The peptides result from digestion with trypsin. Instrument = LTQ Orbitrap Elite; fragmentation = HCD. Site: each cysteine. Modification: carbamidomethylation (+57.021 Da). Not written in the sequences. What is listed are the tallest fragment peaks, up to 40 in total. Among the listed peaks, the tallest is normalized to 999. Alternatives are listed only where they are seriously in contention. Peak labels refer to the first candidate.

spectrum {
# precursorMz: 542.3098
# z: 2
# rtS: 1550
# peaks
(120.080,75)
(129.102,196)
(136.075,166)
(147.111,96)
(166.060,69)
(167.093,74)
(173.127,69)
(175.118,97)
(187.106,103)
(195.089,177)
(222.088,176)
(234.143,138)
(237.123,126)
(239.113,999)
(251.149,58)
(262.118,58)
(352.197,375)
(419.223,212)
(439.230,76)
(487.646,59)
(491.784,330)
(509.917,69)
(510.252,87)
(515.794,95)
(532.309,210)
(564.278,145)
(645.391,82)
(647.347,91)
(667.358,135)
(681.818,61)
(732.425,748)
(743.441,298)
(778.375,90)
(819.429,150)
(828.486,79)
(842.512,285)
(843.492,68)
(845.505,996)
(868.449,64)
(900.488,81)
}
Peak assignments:
- y1, 147.111
- y2, 234.143
- y4, 419.223
- y5, 532.309
- y6, 645.391
- y7, 732.425
- y8, 845.505
- y9^2, 491.784
- b2, 239.113
- b3, 352.197
- b4, 439.230
- y1-H2O, 129.102
- y8-NH3, 828.486
- int. HL, 251.149
Peptide matches:
- THLSIIGQSK (almost certain, 99%)
Mods: none
Intensity explained: 61%
Cleavages seen: 8 of 9
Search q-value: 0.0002
Order not shown by the fragments: G7-Q8